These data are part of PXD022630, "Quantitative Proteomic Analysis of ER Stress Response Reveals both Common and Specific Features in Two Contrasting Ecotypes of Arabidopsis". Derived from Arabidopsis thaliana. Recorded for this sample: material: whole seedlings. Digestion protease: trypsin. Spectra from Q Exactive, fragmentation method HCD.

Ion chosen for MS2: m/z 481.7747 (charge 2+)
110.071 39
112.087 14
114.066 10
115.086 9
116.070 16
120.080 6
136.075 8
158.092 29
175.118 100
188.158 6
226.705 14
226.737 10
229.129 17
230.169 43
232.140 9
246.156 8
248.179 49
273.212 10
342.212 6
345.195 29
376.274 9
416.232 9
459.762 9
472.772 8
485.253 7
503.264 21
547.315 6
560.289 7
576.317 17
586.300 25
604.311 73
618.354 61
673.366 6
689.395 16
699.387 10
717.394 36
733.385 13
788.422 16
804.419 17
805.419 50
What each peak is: y1+ = 175.118; y2+ = 246.156; y5+ = 547.315; y6+ = 618.354; b1+ = 345.195; b2+ = 416.232; b3+ = 503.264; b4+ = 604.311; b5+ = 717.394; y1-NH3+ = 158.092; y2-NH3+ = 229.129; y3-NH3+ = 342.212; b3-H2O+ = 485.253; b4-H2O+ = 586.300; b5-H2O+ = 699.387; a4+ = 576.317; a5+ = 689.395; prec-H2O++ = 472.772; immonium R-NH3 = 112.087; intact tag = 230.169
Peptide call: [TMT6plex]-DASTLAR
Conf.: 0.99
Formula: C37[13C]4H72N11[15N]O14
Theoretical neutral mass: 961.5395 Da
Mass error: -4.9 ppm
Matched intensity: 63%
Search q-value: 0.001
Residues the ladder does not order: none